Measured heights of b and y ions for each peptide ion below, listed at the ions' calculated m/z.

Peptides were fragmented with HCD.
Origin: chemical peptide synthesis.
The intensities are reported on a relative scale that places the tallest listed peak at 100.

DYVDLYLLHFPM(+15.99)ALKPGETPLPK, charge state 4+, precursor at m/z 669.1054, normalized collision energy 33
147.113:9.8 = y1
244.166:82.0 = y2
279.098:84.4 = b2
378.166:13.6 = b3
419.737:23.0 = y8^2
454.302:12.1 = y4
483.785:6.6 = y9^2
493.193:9.9 = b4
555.350:5.2 = y5
560.304:6.7 = y15^3
597.999:8.2 = y16^3
606.277:3.6 = b5
635.694:7.2 = y17^3
690.048:20.1 = y18^3
697.889:23.7 = y13^2
727.743:15.6 = y19^3
741.414:9.7 = y7
766.085:26.1 = y20^3
771.423:22.5 = y14^2
799.108:27.4 = y21^3
838.467:100.0 = y8
839.953:28.5 = y15^2
882.424:3.4 = b7
896.495:14.3 = y16^2
918.474:3.5 = b15^2
953.037:12.8 = y17^2
966.562:10.5 = y9
1034.569:4.3 = y18^2
1394.771:8.6 = y13

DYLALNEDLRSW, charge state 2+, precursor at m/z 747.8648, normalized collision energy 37
205.097:4.9 = y1
279.098:100.0 = b2
292.129:8.2 = y2
392.182:48.8 = b3
448.230:12.8 = y3
463.219:14.2 = b4
561.314:76.3 = y4
576.303:0.6 = b5
676.341:18.6 = y5
805.384:16.2 = y6
919.427:59.4 = y7
1032.511:51.4 = y8
1103.548:58.4 = y9
1203.600:2.2 = b10
1216.632:11.1 = y10

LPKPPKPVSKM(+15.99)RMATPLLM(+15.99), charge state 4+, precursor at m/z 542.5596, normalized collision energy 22
166.053:62.0 = y1
211.144:3.2 = b2
279.137:16.9 = y2
331.223:3.0 = b6^2
339.239:5.0 = b3
392.221:0.5 = y3
429.284:0.7 = b8^2
489.274:1.7 = y4
502.933:1.1 = y13^3
536.847:0.4 = b10^2
560.321:6.0 = b15^3
592.672:5.1 = b16^3
610.333:1.6 = y16^3
630.367:68.2 = b17^3
653.031:2.1 = y17^3
661.440:1.6 = b6
668.062:100.0 = b18^3
685.382:4.6 = y18^3
705.369:0.6 = y12^2
753.896:2.8 = y13^2
839.978:2.0 = b15^2
945.047:9.0 = b17^2

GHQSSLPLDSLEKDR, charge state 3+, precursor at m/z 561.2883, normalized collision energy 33
175.119:36.9 = y1
195.088:100.0 = b2
290.146:5.2 = y2
305.651:2.2 = b6^2
323.146:23.4 = b3
330.687:4.9 = y5^2
354.177:19.3 = b7^2
374.203:29.0 = y6^2
410.178:8.7 = b4
410.719:3.1 = b8^2
418.241:16.8 = y3
431.717:9.4 = y7^2
468.233:2.6 = b9^2
488.259:6.6 = y8^2
497.210:10.8 = b5
511.749:3.2 = b10^2
536.785:83.6 = y9^2
547.283:45.8 = y4
610.294:48.5 = b6
636.843:5.8 = y11^2
660.367:12.4 = y5
680.359:20.6 = y12^2
744.389:14.7 = y13^2
747.400:32.3 = y6
862.427:45.0 = y7
935.458:5.0 = b9
975.511:15.1 = y8
1022.490:3.4 = b10
1072.563:35.1 = y9
1185.647:2.4 = y10
1272.679:3.2 = y11

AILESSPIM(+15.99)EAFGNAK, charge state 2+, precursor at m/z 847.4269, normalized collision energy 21
147.113:4.1 = y1
185.128:18.6 = b2
218.150:9.5 = y2
298.213:25.5 = b3
332.193:3.5 = y3
389.214:18.6 = y4
427.255:34.7 = b4
514.287:17.6 = b5
536.283:15.2 = y5
547.271:8.9 = y10^2
590.787:7.3 = y11^2
601.319:22.2 = b6
607.320:7.6 = y6
634.303:6.8 = y12^2
698.824:18.7 = y13^2
736.362:8.0 = y7
755.366:83.3 = y14^2
811.456:4.5 = b8
883.398:10.3 = y8
958.491:3.8 = b9
996.482:4.1 = y9
1087.534:3.9 = b10
1093.535:100.0 = y10
1158.571:6.2 = b11
1180.567:43.4 = y11
1267.599:51.0 = y12
1305.640:5.0 = b12
1362.661:2.2 = b13
1396.641:19.3 = y13
1476.704:2.5 = b14
1509.725:4.7 = y14
1547.741:2.5 = b15

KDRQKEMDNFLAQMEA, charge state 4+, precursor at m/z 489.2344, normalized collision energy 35
219.098:5.8 = y2
244.129:6.6 = b2
350.138:7.4 = y3
393.217:2.2 = b6^2
400.230:5.8 = b3
431.540:8.8 = b10^3
458.737:3.1 = b7^2
469.235:5.3 = b11^3
492.914:3.4 = b12^3
516.251:9.0 = b8^2
528.289:3.0 = b4
573.272:31.2 = b9^2
646.806:100.0 = b10^2
656.384:2.8 = b5
703.348:55.2 = b11^2
738.867:49.0 = b12^2
802.896:38.1 = b13^2
1031.494:2.2 = b8

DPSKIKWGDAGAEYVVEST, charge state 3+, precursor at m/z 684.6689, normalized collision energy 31
120.066:44.8 = y1
207.098:60.8 = y2
213.087:12.4 = b2
300.119:45.7 = b3
336.140:10.5 = y3
428.214:14.0 = b4
435.209:4.1 = y4
456.751:1.9 = b8^2
514.264:1.6 = b9^2
541.298:17.7 = b5
549.783:2.3 = b10^2
578.293:2.3 = b11^2
613.812:8.7 = b12^2
678.333:66.2 = b13^2
759.865:100.0 = b14^2
809.399:78.8 = b15^2
855.472:2.9 = b7
858.933:16.7 = b16^2
912.494:2.3 = b8
923.455:9.6 = b17^2
1027.521:2.0 = b9
1098.558:2.8 = b10
1226.616:2.9 = b12
1355.659:4.9 = b13

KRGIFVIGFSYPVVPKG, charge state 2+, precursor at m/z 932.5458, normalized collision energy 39
204.134:66.6 = y2
301.187:100.0 = y3
400.255:11.4 = y4
553.329:4.4 = b10^2
596.377:3.9 = y6
602.377:6.9 = b5
701.446:11.1 = b6
814.530:9.0 = b7
868.498:13.8 = y16^2
871.551:9.3 = b8
1018.620:6.4 = b9
1105.652:9.3 = b10
1268.715:14.0 = b11

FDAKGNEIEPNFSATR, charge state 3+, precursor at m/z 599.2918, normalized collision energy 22
263.103:4.3 = b2
276.167:0.7 = y2
334.140:0.6 = b3
347.204:2.6 = y3
381.674:5.6 = b7^2
396.704:100.0 = y7^2
434.236:8.5 = y4
438.217:8.2 = b8^2
461.225:4.1 = y8^2
462.235:0.8 = b4
502.738:22.1 = b9^2
551.264:0.7 = b10^2
581.304:6.0 = y5
608.286:0.8 = b11^2
633.299:0.9 = b6
681.820:1.1 = b12^2
695.347:4.6 = y6
762.342:27.5 = b7
767.386:2.2 = y14^2
792.400:64.4 = y7
824.900:2.3 = y15^2
875.426:14.5 = b8
921.442:15.1 = y8
1004.468:34.6 = b9

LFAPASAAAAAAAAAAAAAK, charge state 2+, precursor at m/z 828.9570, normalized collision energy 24
147.113:1.7 = y1
218.150:2.3 = y2
261.160:15.7 = b2
289.187:2.6 = y3
332.197:11.0 = b3
360.224:3.0 = y4
429.246:1.4 = y11^2
429.250:1.4 = b4
431.261:2.9 = y5
500.283:3.7 = y13^2
500.287:3.7 = b5
502.298:4.1 = y6
573.336:5.8 = y7
587.319:4.5 = b6
644.373:9.6 = y8
658.356:8.1 = b7
663.362:100.0 = y17^2
698.881:36.2 = y18^2
715.410:14.5 = y9
729.393:7.4 = b8
772.415:1.1 = y19^2
786.447:16.1 = y10
800.430:6.2 = b9
857.484:20.3 = y11
871.467:4.4 = b10
928.521:18.7 = y12
942.504:2.7 = b11
999.558:18.8 = y13
1013.541:1.6 = b12
1070.595:8.9 = y14
1084.579:1.0 = b13
1155.616:1.1 = b14
1157.627:8.6 = y15
1226.653:0.5 = b15
1228.664:3.2 = y16
1297.690:0.5 = b16
1325.717:13.0 = y17
1396.754:2.1 = y18

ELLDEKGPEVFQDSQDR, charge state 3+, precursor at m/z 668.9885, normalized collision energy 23
175.119:5.5 = y1
243.134:57.6 = b2
253.122:1.1 = y4^2
290.146:4.0 = y2
310.635:0.5 = y5^2
356.218:5.1 = b3
374.665:14.2 = y6^2
418.204:4.8 = y3
448.199:40.7 = y7^2
471.245:2.4 = b4
497.733:7.5 = y8^2
505.237:24.9 = y4
506.253:5.6 = b9^2
555.787:6.2 = b10^2
600.288:1.6 = b5
610.781:2.1 = y10^2
620.263:69.3 = y5
629.322:3.0 = b11^2
639.291:5.1 = y11^2
693.351:1.4 = b12^2
703.339:11.3 = y12^2
728.383:1.0 = b6
748.322:62.8 = y6
750.864:0.9 = b13^2
767.860:22.6 = y13^2
785.404:1.3 = b7
825.374:57.6 = y14^2
881.916:100.0 = y15^2
895.390:40.5 = y7
938.458:3.2 = y16^2
1011.499:6.5 = b9
1110.568:10.3 = b10
1123.501:0.7 = y9
1220.554:2.0 = y10
1257.636:2.1 = b11
1277.576:3.6 = y11

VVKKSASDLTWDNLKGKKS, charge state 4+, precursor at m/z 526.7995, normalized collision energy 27
106.050:100.0 = y1
199.144:16.6 = b2
228.171:3.9 = b4^2
234.145:6.5 = y2
359.201:2.0 = y9^3
387.745:13.6 = y7^2
392.884:4.7 = y10^3
408.235:19.9 = b8^2
419.261:5.7 = y4
430.579:1.8 = y11^3
445.259:3.7 = y8^2
464.777:5.3 = b9^2
515.301:4.9 = b10^2
538.298:26.3 = y9^2
547.356:7.6 = y5
588.822:54.2 = y10^2
593.320:7.7 = y16^3
608.340:2.8 = b11^2
636.018:72.1 = y17^3
645.364:14.2 = y11^2
665.854:9.4 = b12^2
669.041:24.0 = y18^3
702.878:11.0 = y12^2
722.875:5.1 = b13^2
746.394:7.6 = y13^2
815.462:3.3 = b8
889.476:7.7 = y16^2

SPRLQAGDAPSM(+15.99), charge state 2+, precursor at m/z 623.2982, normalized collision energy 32
166.053:29.6 = y1
185.092:8.3 = b2
253.085:25.4 = y2
327.190:0.4 = b6^2
341.193:3.1 = b3
350.138:78.1 = y3
413.214:4.7 = b8^2
421.175:7.4 = y4
448.733:2.4 = b9^2
454.277:1.8 = b4
497.259:0.8 = b10^2
540.775:0.6 = b11^2
582.336:7.0 = b5
653.373:5.9 = b6
664.261:1.1 = y7
710.394:3.6 = b7
825.421:100.0 = b8
896.458:77.2 = b9
1061.504:0.5 = y10
1080.543:7.7 = b11